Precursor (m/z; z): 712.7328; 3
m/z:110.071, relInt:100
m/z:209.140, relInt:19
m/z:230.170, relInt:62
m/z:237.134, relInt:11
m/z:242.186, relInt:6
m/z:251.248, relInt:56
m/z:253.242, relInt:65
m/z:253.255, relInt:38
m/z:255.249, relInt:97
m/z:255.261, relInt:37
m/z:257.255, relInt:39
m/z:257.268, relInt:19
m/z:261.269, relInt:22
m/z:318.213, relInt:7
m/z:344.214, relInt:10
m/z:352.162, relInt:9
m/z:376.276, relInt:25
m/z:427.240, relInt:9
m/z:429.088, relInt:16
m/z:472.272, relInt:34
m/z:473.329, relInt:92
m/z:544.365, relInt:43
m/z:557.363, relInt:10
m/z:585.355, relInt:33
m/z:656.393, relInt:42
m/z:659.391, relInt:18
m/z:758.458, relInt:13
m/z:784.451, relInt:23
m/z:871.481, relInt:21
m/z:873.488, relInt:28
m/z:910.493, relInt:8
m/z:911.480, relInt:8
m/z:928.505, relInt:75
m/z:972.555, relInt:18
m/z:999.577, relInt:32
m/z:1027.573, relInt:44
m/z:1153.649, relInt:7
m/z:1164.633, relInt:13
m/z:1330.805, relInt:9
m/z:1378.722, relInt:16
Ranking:
1) [+229.1629]-NQIAQSGVHVDVDAPK[+229.1629] [almost certain]
Modified residues: a TMT 6/10/11-plex tag on the N-terminus and a TMT 6/10/11-plex tag on K16 | Backbone bonds with an ion: 15 of 15 | Source protein: Keratin 18a, tandem duplicate 1 (A0A3Q2DAG1) | Position in protein: 232-247 | Observed mass: 2135.177 Da | Order taken from the database: none
Ion assignments: 110.07 = immonium H, 473.33 = y2, 928.51 = b7, 230.17 = intact tag, 1027.57 = b8, 544.37 = y3, 656.39 = b4, 472.27 = b2, 585.36 = b3, 999.58 = a8, 873.49 = y6, 376.28 = y1, 784.45 = b5, 871.48 = b6, 209.14 = VH-CO internal, 659.39 = y4, 972.56 = y7, 1378.72 = b11, 1164.63 = b9, 758.46 = y5, 237.13 = VH internal, 557.36 = a3, 344.21 = b1, 352.16 = HVD internal, 910.49 = b7-H2O, 911.48 = b7-NH3

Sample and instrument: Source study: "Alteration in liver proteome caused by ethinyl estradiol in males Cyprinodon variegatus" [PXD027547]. Taxonomy: Cyprinodon variegatus. The sample: run type: fraction series; material: liver; sex: male; TMT mix: 5 ethinyl estradiol 100 ng/L pools and 5 solvent control (DMSO) pools; time: 7 days exposure. Protease: trypsin. Instrument of acquisition: LTQ Orbitrap Elite.